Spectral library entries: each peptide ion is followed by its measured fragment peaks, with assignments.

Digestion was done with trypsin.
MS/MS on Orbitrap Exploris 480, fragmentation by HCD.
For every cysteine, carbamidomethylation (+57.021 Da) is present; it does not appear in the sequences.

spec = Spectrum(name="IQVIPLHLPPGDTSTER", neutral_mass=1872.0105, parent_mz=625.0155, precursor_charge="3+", peaks={120.081: 100, 133.061: 41, 959.445: (39, "y9"), 129.103: 32, 242.150: (20, "b2"), 480.226: (17, "y9^2+"), 710.364: (16, "y13^2+"), 110.071: (14, "immonium H"), 759.404: 14, 808.934: 12, 102.055: (12, "immonium E"), 758.905: 12, 175.120: (12, "y1"), 185.165: 11, 762.415: 11, 136.076: 11, 750.400: 10, 159.092: 9, 761.418: 9, 115.087: 9, 808.437: 9, 1073.515: 9, 131.118: 9, 758.412: (8, "y14-18^2+ isotope"), 101.071: (8, "immonium Q"), 606.345: 8, 757.911: (8, "y14-18^2+"), 461.287: (7, "int(IPLH)"), 147.113: 7, 201.124: 6, 157.097: 6, 862.386: (6, "y8"), 843.461: 6, 348.202: (6, "int(PLH)"), 816.432: (6, "y15^2+"), 387.167: 6, 1072.534: (6, "y10"), 213.159: 6, 876.495: 6, 1073.012: 6, 244.165: 6, 701.888: 5, 330.143: 5, 750.892: 5, 766.905: (5, "y14^2+"), 256.167: 5, 143.082: 5, 816.945: 5, 1016.486: 5, 673.452: 5, 341.220: (5, "b3"), 865.457: 5, 690.325: 5, 844.479: 5, 328.197: 4, 864.967: 4, 204.099: 4, 593.293: (4, "y5"), 730.379: 4, 227.103: 4, 744.384: 4, 173.129: 4, 187.071: 4, 871.963: (4, "y16-17^2+")})
Certainty: 99%

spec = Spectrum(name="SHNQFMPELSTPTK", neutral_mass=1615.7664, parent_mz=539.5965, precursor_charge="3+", peaks={872.474: (100, "y8"), 614.269: (75, "b5"), 424.256: 69, 104.053: (63, "immonium M"), 436.740: (61, "y8^2+"), 120.081: (61, "immonium F"), 467.199: (42, "b4"), 211.144: 35, 646.377: (35, "y6"), 310.213: 32, 293.640: 30, 129.103: (29, "y1-18"), 345.214: (28, "y3"), 745.309: (27, "b6"), 230.114: 25, 227.103: (25, "int(PE)"), 775.420: (22, "y7"), 533.294: (20, "y5"), 214.119: 16, 199.108: (15, "int(TP)"), 285.127: 14, 329.182: 14, 183.149: 14, 586.269: (12, "b10^2+"), 102.055: (12, "immonium E"), 522.297: 12, 136.076: 12, 225.099: (10, "b2"), 147.113: (9, "y1"), 110.071: (9, "immonium H"), 379.235: 9, 651.367: 9, 307.638: (8, "b5^2+"), 597.240: (8, "b5-17"), 212.103: 8, 101.071: (8, "immonium Q"), 442.268: 8, 396.263: 8, 116.071: (8, "y2-17^2+"), 446.264: (7, "y4"), 427.736: (7, "y8-18^2+"), 580.327: 7, 340.189: (7, "int(PEL)"), 836.453: 7, 708.381: 7, 717.907: 6, 822.433: 6, 339.139: (6, "b3"), 407.231: 6, 505.215: (6, "int(FMPE)"), 327.204: (6, "y3-18"), 808.384: 6, 175.119: 6, 171.113: (6, "int(TP-28)"), 728.287: (6, "b6-17"), 213.087: 6, 243.109: (5, "int(NQ)"), 185.165: 5, 971.407: (5, "b8"), 854.459: (5, "y8-18"), 356.169: 5, 312.648: 5, 335.159: 5, 669.312: 5})
Certainty: 99%